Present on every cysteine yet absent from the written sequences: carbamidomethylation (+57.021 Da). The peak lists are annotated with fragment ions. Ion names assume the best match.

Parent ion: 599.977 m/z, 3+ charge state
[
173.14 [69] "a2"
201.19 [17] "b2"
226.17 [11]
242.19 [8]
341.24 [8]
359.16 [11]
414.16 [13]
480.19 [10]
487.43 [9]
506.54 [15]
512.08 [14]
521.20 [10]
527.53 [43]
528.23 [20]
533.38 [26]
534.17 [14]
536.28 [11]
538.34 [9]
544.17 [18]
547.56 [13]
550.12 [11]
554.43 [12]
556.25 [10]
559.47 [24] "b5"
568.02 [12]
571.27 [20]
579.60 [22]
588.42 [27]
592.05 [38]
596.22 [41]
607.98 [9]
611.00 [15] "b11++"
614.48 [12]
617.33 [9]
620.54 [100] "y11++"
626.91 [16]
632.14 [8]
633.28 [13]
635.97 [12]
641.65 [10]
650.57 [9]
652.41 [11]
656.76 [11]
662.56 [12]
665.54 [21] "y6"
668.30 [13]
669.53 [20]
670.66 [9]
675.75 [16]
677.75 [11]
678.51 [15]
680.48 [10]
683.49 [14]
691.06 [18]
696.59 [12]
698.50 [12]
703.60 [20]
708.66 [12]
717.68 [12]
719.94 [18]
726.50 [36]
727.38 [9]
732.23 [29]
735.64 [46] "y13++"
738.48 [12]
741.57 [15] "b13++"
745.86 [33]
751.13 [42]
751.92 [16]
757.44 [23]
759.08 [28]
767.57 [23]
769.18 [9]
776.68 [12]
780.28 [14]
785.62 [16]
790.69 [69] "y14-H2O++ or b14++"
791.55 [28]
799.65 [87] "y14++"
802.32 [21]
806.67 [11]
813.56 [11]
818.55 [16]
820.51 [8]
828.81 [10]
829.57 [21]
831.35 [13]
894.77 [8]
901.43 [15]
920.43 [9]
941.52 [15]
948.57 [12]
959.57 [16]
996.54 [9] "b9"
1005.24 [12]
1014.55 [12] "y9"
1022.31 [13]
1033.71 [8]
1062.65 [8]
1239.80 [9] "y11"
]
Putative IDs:
#1 SLQDDPKLVHSM[+15.9949]NVAK [low]
#2 SIQDDPKLVHSM[+15.9949]NVAK [low]

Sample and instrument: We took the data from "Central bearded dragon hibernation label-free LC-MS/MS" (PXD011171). The analysed material came from Pogona vitticeps. Cleaved with trypsin. Spectra were acquired on Orbitrap Fusion Lumos. Fragments were measured at unit resolution, so match them within 0.5 m/z.